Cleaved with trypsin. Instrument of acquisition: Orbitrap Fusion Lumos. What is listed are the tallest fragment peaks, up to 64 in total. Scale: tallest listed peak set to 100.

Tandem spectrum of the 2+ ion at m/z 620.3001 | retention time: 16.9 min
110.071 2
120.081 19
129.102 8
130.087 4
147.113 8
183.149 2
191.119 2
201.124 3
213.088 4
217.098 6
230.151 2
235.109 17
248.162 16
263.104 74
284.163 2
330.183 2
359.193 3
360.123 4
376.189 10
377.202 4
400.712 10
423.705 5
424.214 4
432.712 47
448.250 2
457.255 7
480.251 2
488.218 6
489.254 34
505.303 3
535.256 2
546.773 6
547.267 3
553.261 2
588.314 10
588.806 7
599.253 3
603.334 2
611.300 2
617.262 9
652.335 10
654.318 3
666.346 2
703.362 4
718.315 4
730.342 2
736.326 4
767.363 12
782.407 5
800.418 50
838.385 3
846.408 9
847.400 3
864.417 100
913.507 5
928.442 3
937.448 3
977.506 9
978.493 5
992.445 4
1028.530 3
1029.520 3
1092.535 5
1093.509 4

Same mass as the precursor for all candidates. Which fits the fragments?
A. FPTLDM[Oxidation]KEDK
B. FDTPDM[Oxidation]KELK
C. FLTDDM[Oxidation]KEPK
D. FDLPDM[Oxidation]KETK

FDLPDM[Oxidation]KETK, option D.

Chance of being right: 99%
Assigned peaks:
mz,ion
120.081,F immonium
129.102,y(1)-H2O
130.087,y(1)-NH3
147.113,y(1)
213.088,PD internal
230.151,y(2)-H2O
235.109,a(2)
248.162,y(2)
263.104,b(2)
359.193,y(3)-H2O
360.123,PDM[Oxidation] internal
376.189,b(3)
377.202,y(3)
400.712,y(7)-CH4SO^2
423.705,y(7)-H2O^2
432.712,y(7)^2
457.255,y(8)-CH4SO^2
480.251,y(8)-H2O^2
488.218,PDM[Oxidation]K internal
489.254,y(8)^2
505.303,y(4)
546.773,y(9)^2
611.300,precursor-H2O^2
617.262,PDM[Oxidation]KE internal
652.335,y(5)
703.362,y(6)-CH4SO
718.315,PDM[Oxidation]KET internal
767.363,y(6)
800.418,y(7)-CH4SO
846.408,y(7)-H2O
864.417,y(7)
913.507,y(8)-CH4SO
928.442,b(8)-CH4SO
977.506,y(8)
992.445,b(8)
1028.530,y(9)-CH4SO
1092.535,y(9)